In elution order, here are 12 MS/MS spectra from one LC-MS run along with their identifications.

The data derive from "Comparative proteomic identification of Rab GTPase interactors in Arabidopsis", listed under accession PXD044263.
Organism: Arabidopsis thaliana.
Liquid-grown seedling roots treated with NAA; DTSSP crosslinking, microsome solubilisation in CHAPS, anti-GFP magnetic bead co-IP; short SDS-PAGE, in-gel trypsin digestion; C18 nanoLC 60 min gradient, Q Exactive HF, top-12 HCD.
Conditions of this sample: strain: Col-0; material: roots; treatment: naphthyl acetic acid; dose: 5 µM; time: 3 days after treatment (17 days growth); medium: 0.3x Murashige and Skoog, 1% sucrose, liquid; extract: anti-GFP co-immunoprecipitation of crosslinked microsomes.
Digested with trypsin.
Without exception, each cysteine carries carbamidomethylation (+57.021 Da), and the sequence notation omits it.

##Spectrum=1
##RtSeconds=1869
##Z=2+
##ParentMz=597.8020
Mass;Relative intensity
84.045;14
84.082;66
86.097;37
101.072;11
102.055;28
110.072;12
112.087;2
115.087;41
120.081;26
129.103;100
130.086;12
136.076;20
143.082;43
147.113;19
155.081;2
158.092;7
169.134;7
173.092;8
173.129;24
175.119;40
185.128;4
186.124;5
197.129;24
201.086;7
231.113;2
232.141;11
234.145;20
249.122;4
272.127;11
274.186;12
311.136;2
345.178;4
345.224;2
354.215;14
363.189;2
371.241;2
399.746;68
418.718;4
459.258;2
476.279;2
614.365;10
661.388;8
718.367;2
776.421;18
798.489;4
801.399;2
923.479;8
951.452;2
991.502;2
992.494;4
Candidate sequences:
1) AAEFDGKIESK	0.99
Assigned peaks:
y1: 147.113
y2: 234.145
y3: 363.189
y4: 476.279
y6: 661.388
y7: 776.421
y8: 923.479
b2: 143.082
b3: 272.127
y1-H2O: 129.103
y1-NH3: 130.086
y3-H2O: 345.178
a2: 115.087
imm E-H2O: 84.045
imm K-NH3: 84.082
imm L/I: 86.097
imm E: 102.055
imm F: 120.081

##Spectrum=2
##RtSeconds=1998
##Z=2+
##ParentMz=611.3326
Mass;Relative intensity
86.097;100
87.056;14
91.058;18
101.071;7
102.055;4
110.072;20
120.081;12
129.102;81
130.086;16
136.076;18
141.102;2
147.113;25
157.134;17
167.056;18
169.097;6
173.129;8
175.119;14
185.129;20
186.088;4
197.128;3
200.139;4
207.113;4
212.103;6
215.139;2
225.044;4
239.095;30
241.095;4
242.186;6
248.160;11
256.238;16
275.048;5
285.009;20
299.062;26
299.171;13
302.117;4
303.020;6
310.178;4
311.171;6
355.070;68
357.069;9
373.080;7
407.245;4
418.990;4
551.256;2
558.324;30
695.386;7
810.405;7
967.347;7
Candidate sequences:
1) IANLDHPNVTK	0.99
Assigned peaks:
y1: 147.113
y2: 248.160
y5: 558.324
y6: 695.386
y7: 810.405
b2: 185.129
b3: 299.171
y1-H2O: 129.102
y1-NH3: 130.086
a2: 157.134
int(PNV): 311.171
imm L/I: 86.097
imm N: 87.056
imm H: 110.072

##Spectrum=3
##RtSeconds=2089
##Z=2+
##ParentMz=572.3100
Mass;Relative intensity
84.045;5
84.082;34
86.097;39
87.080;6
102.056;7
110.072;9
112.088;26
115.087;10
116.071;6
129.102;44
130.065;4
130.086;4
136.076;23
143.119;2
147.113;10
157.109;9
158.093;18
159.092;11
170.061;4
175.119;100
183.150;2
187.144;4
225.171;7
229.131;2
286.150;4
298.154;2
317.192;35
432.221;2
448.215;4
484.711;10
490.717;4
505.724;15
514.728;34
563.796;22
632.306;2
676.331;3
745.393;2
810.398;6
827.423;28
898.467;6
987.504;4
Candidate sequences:
1) RLEIAEDAAR	0.99
Assigned peaks:
y1: 175.119
y3: 317.192
y4: 432.221
y6: 632.306
y7: 745.393
y9: 987.504
b7: 827.423
b8: 898.467
y1-H2O: 157.109
y1-NH3: 158.093
y2-NH3: 229.131
b7-NH3: 810.398
precursor-NH3++: 563.796
imm E-H2O: 84.045
imm L/I: 86.097
imm E: 102.056
imm R-NH3: 112.088

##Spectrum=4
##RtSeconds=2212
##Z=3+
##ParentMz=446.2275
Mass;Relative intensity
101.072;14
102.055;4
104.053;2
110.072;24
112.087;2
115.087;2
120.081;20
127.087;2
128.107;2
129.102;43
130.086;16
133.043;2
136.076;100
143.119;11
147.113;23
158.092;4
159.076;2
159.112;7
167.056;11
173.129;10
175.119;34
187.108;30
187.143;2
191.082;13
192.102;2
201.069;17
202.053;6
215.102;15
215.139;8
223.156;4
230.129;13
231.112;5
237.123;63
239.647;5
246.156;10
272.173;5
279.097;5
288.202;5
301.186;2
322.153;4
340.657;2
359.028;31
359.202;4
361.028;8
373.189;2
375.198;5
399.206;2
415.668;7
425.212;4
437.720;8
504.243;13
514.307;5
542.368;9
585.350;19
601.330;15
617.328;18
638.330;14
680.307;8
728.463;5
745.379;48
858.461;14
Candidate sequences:
1) TYDVICANRPK	0.98
Assigned peaks:
y1: 147.113
y4: 514.307
y5: 585.350
y6: 745.379
y6++: 373.189
y7: 858.461
y1-H2O: 129.102
y1-NH3: 130.086
a2: 237.123
imm R-NH3: 112.087
imm C(cam): 133.043
imm Y: 136.076

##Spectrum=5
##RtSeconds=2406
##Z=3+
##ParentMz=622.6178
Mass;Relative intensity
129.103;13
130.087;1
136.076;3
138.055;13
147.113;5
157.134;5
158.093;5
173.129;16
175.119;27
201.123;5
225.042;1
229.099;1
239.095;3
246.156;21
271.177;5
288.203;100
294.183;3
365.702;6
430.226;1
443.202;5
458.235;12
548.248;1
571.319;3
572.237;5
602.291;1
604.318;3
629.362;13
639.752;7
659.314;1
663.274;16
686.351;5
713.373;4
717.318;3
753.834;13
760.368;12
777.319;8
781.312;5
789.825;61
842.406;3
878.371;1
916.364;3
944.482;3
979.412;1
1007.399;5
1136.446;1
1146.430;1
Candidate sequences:
1) (ac)-SFRDDNTEEGRNDLR	0.99
Assigned peaks:
y1: 175.119
y2: 288.203
y6++: 365.702
y7++: 430.226
y10++: 602.291
y12++: 717.318
b4: 548.248
b5: 663.274
b6: 777.319
b7: 878.371
b9: 1136.446
b13++: 789.825
y1-NH3: 158.093
y2-NH3: 271.177
y6-NH3: 713.373
y7-NH3: 842.406
b13-NH3++: 781.312
int(GRND): 443.202

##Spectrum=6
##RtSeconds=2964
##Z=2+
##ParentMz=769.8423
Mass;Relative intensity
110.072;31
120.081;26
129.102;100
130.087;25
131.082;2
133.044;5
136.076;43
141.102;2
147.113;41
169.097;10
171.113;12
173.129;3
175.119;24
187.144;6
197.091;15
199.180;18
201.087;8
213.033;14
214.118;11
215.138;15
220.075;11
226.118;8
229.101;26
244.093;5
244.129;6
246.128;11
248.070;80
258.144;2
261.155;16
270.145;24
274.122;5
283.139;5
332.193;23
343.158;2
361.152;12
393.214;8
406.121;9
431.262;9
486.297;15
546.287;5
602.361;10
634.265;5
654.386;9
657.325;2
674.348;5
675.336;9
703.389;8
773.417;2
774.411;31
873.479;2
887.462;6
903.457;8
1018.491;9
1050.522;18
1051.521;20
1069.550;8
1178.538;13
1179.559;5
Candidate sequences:
1) SCICMNVQDVANK	0.99
Assigned peaks:
y1: 147.113
y2: 261.155
y3: 332.193
y4: 431.262
y5: 546.287
y6: 674.348
y7: 773.417
y8: 887.462
y9: 1018.491
y10: 1178.538
b2: 248.070
b3: 361.152
y1-H2O: 129.102
y1-NH3: 130.087
y2-NH3: 244.129
y6-NH3: 657.325
a2: 220.075
int(CMN): 406.121
imm C(cam): 133.044

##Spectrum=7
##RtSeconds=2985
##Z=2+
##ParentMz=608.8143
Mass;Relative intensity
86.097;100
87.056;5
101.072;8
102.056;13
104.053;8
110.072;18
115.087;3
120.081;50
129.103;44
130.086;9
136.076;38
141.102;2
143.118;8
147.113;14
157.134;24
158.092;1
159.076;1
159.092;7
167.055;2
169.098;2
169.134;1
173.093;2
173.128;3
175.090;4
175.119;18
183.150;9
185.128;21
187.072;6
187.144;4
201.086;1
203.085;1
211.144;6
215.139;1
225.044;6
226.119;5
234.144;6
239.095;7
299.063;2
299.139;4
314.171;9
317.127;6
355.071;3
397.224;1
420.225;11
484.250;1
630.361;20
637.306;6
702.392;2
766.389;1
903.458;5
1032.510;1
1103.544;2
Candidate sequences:
1) IAESGEPLWSK	0.99
Assigned peaks:
y1: 147.113
y2: 234.144
y3: 420.225
y5: 630.361
y8: 903.458
y10: 1103.544
b2: 185.128
b3: 314.171
y1-H2O: 129.103
y1-NH3: 130.086
a2: 157.134
int(GE-CO): 159.076
int(AE-CO): 173.093
int(PL-CO): 183.150
int(GE): 187.072
int(AE): 201.086
int(PL): 211.144
int(PLW): 397.224
imm L/I: 86.097
imm E: 102.056
imm W: 159.092

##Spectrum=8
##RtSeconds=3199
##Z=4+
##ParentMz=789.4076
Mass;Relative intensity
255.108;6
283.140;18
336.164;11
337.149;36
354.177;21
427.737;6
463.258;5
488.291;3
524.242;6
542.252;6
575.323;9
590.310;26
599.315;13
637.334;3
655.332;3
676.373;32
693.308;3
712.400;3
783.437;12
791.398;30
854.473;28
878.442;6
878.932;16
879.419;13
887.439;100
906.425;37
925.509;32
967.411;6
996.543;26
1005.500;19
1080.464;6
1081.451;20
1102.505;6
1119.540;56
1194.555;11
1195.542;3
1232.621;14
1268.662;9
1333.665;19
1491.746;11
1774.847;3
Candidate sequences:
1) KALAAQEAAAANSAIPGQGTTINVDDTSGGAKR	0.99
Assigned peaks:
y5: 488.291
y6: 575.323
y7: 676.373
y8: 791.398
y9: 906.425
y10: 1005.500
y11: 1119.540
y12: 1232.621
y13: 1333.665
y15: 1491.746
y18++: 887.439
b7: 712.400
b8: 783.437
b9: 854.473
b9++: 427.737
b10: 925.509
b10++: 463.258
b11: 996.543
b13++: 599.315
b14: 1268.662
y11-NH3: 1102.505
y18-H2O++: 878.442
y18-NH3++: 878.932
b13-H2O++: 590.310
int(PGQ): 283.140

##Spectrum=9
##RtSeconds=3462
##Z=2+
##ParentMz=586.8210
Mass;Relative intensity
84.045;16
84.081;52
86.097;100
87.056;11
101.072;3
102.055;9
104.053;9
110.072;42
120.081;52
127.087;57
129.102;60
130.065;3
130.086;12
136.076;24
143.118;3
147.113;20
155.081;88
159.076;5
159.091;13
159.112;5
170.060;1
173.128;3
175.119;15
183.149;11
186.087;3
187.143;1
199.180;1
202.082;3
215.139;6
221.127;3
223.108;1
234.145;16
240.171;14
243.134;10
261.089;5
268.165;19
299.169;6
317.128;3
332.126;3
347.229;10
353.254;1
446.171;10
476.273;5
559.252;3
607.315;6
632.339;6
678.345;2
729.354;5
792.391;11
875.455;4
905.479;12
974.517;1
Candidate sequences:
1) GPILNAMEISK	0.99
Assigned peaks:
y1: 147.113
y2: 234.145
y3: 347.229
y4: 476.273
y5: 607.315
y6: 678.345
y7: 792.391
y8: 905.479
b2: 155.081
b3: 268.165
y1-H2O: 129.102
y1-NH3: 130.086
a2: 127.087
a3: 240.171
int(NA): 186.087
int(EI-CO): 215.139
int(EI): 243.134
int(ME): 261.089
int(LNA): 299.169
int(NAM): 317.128
int(AME): 332.126
int(NAME): 446.171
imm E-H2O: 84.045
imm K-NH3: 84.081
imm L/I: 86.097
imm N: 87.056
imm E: 102.055
imm M: 104.053

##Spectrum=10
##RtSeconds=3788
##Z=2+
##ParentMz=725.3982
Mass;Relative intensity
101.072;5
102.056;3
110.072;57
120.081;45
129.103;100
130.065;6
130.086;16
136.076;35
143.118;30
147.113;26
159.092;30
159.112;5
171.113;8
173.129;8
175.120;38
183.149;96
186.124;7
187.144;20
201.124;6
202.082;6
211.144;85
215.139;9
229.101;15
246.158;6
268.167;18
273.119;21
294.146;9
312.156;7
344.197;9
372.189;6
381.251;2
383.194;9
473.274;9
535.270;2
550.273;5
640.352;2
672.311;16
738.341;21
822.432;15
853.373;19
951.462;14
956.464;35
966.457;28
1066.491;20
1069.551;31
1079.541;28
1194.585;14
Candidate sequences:
1) GLPIIGNLHQMEK	0.99
Assigned peaks:
y1: 147.113
y5: 672.311
y8: 956.464
y9: 1069.551
y11++: 640.352
b2: 171.113
b3: 268.167
b4: 381.251
y1-H2O: 129.103
y1-NH3: 130.086
a2: 143.118
imm Q: 101.072
imm E: 102.056
imm H: 110.072
Looks chimeric with: ASNVLLDSEFEAR, charge 2, m/z 725.86; its peaks: y1 175.120, y2 246.158, b3 273.119, b4 372.189, y6 738.341, y7 853.373, y8 966.457, y9 1079.541

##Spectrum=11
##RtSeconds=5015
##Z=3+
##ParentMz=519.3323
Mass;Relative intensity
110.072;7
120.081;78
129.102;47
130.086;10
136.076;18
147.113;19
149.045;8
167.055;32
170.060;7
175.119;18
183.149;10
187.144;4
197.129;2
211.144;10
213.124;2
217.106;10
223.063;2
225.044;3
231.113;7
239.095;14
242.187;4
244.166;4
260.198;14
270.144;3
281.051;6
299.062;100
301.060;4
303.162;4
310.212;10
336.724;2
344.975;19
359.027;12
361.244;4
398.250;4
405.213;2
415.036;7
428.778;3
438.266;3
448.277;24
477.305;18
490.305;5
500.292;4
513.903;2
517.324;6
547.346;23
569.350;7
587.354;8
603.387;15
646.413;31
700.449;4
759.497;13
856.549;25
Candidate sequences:
1) LKFTIPPLVVSTLK	0.99
Assigned peaks:
y1: 147.113
y2: 260.198
y3: 361.244
y4: 448.277
y5: 547.346
y6: 646.413
y7: 759.497
y8: 856.549
y8++: 428.778
y9++: 477.305
b2: 242.187
b4: 490.305
b5: 603.387
y1-H2O: 129.102
y1-NH3: 130.086
int(IP-CO): 183.149
int(IP): 211.144
int(PLV): 310.212
imm F: 120.081

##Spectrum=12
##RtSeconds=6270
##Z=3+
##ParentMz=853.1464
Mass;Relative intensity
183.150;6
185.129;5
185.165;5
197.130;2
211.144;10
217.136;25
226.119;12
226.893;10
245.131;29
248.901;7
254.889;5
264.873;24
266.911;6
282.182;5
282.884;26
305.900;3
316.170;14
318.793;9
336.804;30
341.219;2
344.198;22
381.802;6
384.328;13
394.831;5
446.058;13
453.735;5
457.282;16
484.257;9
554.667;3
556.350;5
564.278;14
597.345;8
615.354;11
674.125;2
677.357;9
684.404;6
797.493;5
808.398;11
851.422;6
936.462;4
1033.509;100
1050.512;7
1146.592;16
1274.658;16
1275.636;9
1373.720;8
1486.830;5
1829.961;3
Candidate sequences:
1) IMAISVIPFVIVQLPQMLGSTSGR	0.99
Assigned peaks:
y6: 564.278
y7: 677.357
y8: 808.398
y9: 936.462
y10: 1033.509
y11: 1146.592
y12: 1274.658
y13: 1373.720
y14: 1486.830
y17: 1829.961
b2: 245.131
b3: 316.170
b6: 615.354
b6-H2O: 597.345
a2: 217.136
int(IP-CO): 183.150
int(AI): 185.129
int(IP): 211.144
int(PQ): 226.119
int(IVQ): 341.219
int(PFV): 344.198
int(VIPF): 457.282
int(PFVIV): 556.350
int(PFVIVQ): 684.404